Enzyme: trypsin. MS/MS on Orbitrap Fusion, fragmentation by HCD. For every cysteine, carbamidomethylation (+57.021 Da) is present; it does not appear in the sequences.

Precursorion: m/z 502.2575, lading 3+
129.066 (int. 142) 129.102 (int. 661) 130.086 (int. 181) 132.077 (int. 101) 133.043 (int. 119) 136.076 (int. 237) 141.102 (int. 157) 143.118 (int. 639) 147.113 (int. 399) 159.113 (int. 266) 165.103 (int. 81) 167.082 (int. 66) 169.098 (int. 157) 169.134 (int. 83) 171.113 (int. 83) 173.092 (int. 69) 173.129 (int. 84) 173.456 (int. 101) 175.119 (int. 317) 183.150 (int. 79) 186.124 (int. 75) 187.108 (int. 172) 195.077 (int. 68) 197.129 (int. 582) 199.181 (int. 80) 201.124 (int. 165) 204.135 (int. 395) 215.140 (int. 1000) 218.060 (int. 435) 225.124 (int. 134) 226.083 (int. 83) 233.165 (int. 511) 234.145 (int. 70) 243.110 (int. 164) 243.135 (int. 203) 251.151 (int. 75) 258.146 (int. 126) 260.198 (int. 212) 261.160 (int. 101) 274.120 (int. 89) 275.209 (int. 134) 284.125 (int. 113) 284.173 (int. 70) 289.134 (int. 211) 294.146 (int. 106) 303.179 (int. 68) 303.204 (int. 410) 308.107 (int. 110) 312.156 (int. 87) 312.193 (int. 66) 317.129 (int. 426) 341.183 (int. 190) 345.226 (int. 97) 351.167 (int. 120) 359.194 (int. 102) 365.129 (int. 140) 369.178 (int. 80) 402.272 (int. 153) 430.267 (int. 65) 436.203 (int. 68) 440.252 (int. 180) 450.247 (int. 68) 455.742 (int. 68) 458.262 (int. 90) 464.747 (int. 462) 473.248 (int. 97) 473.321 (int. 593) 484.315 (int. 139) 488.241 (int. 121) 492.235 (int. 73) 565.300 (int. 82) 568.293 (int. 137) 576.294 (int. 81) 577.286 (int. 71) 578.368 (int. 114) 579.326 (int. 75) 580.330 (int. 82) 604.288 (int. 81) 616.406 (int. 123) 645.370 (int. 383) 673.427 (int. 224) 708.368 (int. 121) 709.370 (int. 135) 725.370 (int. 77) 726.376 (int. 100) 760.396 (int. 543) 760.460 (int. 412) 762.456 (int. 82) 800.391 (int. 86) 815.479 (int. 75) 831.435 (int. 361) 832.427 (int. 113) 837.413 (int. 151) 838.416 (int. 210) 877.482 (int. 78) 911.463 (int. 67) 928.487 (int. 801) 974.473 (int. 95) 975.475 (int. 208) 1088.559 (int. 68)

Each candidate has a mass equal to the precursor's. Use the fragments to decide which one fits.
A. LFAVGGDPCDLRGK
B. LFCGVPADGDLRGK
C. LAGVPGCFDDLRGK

B: LFCGVPADGDLRGK. Matches among the b and y ions: 4 for A, 10 for B and 3 for C.

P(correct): 99%
Annotated peaks:
mz,ion
147.113,y1
204.135,y2
473.321,y4
645.370,y6
760.396,y7
831.435,y8
928.487,y9
464.747,y9^2+
261.160,b2
577.286,b5
129.102,y1-18
130.086,y1-17
186.124,y2-18
187.108,y2-17
911.463,y9-17
455.742,y9-18^2+
233.165,a2
284.125,int(PAD)
317.129,int(CGV)
365.129,int(FCG)
133.043,imm(C(cam))